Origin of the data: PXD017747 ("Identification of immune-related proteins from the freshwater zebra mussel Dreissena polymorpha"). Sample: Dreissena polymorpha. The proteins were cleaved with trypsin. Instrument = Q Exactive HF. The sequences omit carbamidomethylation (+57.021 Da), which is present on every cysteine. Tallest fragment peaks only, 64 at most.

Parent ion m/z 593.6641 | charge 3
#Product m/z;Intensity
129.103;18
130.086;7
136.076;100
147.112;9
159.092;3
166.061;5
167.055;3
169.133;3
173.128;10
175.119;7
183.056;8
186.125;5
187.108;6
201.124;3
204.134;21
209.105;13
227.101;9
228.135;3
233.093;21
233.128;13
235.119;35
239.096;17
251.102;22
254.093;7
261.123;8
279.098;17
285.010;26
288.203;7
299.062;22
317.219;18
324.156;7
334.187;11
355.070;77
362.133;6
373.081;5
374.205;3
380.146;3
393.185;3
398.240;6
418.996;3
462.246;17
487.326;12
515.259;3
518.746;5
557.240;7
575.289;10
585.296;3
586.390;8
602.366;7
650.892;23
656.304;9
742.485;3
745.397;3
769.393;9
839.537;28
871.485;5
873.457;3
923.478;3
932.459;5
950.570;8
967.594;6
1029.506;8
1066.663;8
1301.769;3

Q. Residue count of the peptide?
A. It has 17 residues.

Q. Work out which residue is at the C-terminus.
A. K = lysine.

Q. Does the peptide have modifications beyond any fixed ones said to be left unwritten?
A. No reportable modification.

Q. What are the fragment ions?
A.
| m/z | ion |
|---|---|
| 147.112 | y1 +K |
| 204.134 | y2 +G |
| 317.219 | y3 +L |
| 487.326 | y5 +GI |
| 586.390 | y6 +V |
| 742.485 | y8 +GV |
| 839.537 | y9 +P |
| 967.594 | y10 +Q |
| 1066.663 | y11 +V |
| 602.366 | y12++ +H |
| 650.892 | y13++ +P |
| 279.098 | b2 +YD |
| 380.146 | b3 +T |
| 129.103 | y1-H2O |
| 130.086 | y1-NH3 |
| 186.125 | y2-H2O |
| 187.108 | y2-NH3 |
| 950.570 | y10-NH3 |
| 362.133 | b3-H2O |
| 251.102 | a2 |
| 173.128 | internal-TV-CO |
| 201.124 | internal-TV |
| 228.135 | internal-VQ |
| 235.119 | internal-PH |
| 334.187 | internal-VPH |
| 462.246 | internal-PHVQ |
| 136.076 | imm. Y |

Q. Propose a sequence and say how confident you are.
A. YDTVPHVQPGVVGILGK, probability 99%

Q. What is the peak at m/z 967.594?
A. At m/z 967.594 the ion is y10, which denotes the last 10 residues (QPGVVGILGK), charge 1+.

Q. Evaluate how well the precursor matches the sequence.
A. The calculated value is m/z 593.6648, and the resulting error is -1.2 ppm.

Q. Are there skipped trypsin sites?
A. No missed cleavages.

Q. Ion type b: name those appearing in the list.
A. b2 and b3.